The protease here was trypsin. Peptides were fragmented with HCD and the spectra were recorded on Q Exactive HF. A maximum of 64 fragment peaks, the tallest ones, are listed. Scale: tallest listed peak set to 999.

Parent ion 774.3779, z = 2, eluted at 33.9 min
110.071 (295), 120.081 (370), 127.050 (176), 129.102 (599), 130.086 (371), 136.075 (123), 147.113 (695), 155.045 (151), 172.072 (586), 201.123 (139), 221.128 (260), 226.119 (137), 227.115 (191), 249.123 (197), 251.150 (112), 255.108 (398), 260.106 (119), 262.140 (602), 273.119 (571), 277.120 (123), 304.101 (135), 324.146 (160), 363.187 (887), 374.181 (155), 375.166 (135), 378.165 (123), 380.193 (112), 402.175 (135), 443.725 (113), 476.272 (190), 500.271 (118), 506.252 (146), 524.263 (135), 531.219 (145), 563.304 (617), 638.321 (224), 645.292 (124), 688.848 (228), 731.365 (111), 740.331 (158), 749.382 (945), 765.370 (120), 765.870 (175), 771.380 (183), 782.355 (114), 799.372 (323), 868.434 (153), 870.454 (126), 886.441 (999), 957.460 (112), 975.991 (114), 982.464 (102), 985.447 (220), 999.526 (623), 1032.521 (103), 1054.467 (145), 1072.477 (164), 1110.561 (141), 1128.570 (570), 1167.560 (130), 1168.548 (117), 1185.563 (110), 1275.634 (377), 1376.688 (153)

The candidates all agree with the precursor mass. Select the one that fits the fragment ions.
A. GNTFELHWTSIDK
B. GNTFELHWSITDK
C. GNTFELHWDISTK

B, i.e. GNTFELHWSITDK. Matched b and y ions: 17 for A, 21 for B and 16 for C.

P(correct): 99%
Fragment matches: y7 at 886.441; y6 at 749.382; y3 at 363.187; y1 at 147.113; y8 at 999.526; y5 at 563.304; y2 at 262.140; y1-H2O at 129.102; b2 at 172.072; b3 at 273.119; y9 at 1128.570; b3-H2O at 255.108; y10 at 1275.634; y1-NH3 at 130.086; imm F at 120.081; b7 at 799.372; imm H at 110.071; TF-CO internal at 221.128; y11^2 at 688.848; y10^2 at 638.321; b8 at 985.447; TF internal at 249.123; y4 at 476.272; a7 at 771.380; precursor-NH3^2 at 765.870; b9 at 1072.477; HW internal at 324.146; y7-H2O at 868.434; y11 at 1376.688; b2-NH3 at 155.045; b9-H2O at 1054.467; b5-H2O at 531.219; y9-H2O at 1110.561; SI internal at 201.123; b4-H2O at 402.175; LHWS internal at 524.263; b10-H2O at 1167.560; b6-NH3 at 645.292; FE internal at 277.120; TFE internal at 378.165; precursor-H2O^2 at 765.370; y8^2 at 500.271; b10-NH3 at 1168.548; y7^2 at 443.725; LH internal at 251.150; a8 at 957.460; ELH internal at 380.193; y6-H2O at 731.365; b10 at 1185.563